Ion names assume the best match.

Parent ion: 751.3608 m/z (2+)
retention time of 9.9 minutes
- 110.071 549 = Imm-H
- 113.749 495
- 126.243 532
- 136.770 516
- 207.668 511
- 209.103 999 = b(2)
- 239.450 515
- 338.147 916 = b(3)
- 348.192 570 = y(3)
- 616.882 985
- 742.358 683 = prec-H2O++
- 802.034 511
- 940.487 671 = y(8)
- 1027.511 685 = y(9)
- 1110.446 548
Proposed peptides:
1) AHEHSVENLHNSK - 0.90
Monoisotopic mass: 1500.7070 Da | Error: +0.1 ppm | Bonds covered: 5 of 12 | Order not fixed by the main ion series: A1-H2, V6-H10, N11-K13

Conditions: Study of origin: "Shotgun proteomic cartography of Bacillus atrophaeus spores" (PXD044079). Organism of origin: Bacillus atrophaeus ATCC 9372. The digesting enzyme was trypsin. The instrument was Q Exactive HF.